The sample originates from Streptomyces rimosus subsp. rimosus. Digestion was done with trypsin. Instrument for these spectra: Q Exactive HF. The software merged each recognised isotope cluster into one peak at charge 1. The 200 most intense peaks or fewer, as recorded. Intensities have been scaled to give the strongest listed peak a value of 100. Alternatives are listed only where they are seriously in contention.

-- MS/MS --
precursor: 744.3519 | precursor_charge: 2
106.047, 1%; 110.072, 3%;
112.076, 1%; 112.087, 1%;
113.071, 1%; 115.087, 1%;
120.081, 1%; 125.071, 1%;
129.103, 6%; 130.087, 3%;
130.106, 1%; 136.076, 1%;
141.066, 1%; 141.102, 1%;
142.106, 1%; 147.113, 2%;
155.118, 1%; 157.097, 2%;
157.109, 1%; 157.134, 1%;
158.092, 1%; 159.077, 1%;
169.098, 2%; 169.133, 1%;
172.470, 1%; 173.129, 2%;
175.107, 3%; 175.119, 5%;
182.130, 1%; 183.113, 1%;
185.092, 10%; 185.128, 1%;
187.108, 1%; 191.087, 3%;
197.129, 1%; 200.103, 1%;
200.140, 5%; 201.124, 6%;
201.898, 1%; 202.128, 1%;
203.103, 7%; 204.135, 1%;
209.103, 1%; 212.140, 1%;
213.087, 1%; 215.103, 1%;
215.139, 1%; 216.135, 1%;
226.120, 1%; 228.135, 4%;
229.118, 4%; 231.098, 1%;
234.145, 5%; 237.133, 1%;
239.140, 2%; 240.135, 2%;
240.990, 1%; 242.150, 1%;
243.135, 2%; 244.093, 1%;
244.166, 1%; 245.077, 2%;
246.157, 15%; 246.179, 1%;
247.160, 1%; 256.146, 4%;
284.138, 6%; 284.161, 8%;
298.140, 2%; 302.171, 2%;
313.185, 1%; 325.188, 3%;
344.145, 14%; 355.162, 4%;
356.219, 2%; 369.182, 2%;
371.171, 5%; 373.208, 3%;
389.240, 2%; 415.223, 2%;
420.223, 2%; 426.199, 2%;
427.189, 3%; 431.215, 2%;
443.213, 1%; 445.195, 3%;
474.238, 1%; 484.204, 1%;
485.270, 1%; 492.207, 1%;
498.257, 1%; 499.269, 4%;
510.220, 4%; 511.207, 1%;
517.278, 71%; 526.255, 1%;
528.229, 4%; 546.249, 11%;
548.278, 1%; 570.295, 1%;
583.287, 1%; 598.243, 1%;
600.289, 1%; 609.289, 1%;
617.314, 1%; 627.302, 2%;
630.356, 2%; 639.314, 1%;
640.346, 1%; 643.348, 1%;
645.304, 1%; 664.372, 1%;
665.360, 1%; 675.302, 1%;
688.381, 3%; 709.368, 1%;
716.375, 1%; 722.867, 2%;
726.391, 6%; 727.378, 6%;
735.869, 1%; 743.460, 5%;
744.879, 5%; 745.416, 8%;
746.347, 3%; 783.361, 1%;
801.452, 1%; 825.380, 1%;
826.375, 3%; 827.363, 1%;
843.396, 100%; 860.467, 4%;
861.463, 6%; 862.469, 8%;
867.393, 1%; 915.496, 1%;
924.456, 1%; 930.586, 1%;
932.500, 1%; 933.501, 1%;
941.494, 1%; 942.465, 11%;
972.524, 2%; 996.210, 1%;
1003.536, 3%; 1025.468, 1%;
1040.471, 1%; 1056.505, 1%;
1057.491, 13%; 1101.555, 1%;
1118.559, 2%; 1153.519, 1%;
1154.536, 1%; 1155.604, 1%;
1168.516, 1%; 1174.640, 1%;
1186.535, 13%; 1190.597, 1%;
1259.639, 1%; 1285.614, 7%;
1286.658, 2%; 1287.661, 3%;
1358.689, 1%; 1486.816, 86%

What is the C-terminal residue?
Arginine (R).

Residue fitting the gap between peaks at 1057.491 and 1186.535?
Delta = 129.044; match: glutamate (E) (residue mass 129.043).

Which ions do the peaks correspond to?
112.087 immonium R-NH3 | 157.109 y1-H2O | 158.092 y1-NH3 | 175.107 a2 | 175.119 y1 | 185.092 b2-H2O | 203.103 b2 | 246.157 y2 | 247.160 y2 13C | 284.161 b3-H2O | 298.140 int(PAE) | 302.171 b3 | 344.145 int(VED) | 431.215 b4 | 443.213 int(VEDV) | 445.195 int(TVED) | 528.229 b5-H2O | 598.243 int(PAEAND) | 617.314 a6 | 627.302 b6-H2O | 645.304 b6 | 675.302 y6 | 746.347 y7 | 825.380 y8-H2O | 826.375 y8-NH3 | 843.396 y8 | 924.456 y9-H2O | 942.465 y9 | 1040.471 y10-NH3 | 1057.491 y10 | 1168.516 y11-H2O | 1186.535 y11 | 1285.614 y12

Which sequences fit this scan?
{"TTVEDVPAEANDAR": "confident"}

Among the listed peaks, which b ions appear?
b2, b3, b4 and b6.

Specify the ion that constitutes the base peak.
The peak at m/z 843.396 is the ion y8, which here means the last 8 residues (PAEANDAR), charge 1+.